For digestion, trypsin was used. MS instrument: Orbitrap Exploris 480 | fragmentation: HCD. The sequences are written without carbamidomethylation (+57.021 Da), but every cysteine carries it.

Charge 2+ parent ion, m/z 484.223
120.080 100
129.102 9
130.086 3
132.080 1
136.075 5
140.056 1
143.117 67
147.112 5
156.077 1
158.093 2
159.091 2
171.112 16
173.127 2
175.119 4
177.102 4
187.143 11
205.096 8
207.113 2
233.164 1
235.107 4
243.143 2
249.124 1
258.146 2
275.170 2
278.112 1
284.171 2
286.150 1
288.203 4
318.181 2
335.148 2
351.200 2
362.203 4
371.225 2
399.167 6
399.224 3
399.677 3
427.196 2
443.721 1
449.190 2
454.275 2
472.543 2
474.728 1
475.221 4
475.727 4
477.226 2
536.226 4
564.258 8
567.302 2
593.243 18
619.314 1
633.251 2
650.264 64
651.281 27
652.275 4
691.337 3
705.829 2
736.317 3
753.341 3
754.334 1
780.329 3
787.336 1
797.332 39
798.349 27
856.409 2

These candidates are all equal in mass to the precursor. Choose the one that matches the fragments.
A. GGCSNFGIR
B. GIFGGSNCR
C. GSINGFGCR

Best fit: B

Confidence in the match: 99%
Ion assignments: 175.119: y1 | 335.148: y2 | 449.190: y3 | 536.226: y4 | 593.243: y5 | 650.264: y6 | 797.332: y7 | 399.167: y7²⁺ | 171.112: b2 | 318.181: b3 | 158.093: y1-NH3 | 143.117: a2 | 475.221: precursor-H2O²⁺ | 177.102: FG-CO internal | 205.096: FG internal | 120.080: imm(F) | 475.727: precursor-H2O²⁺ M+1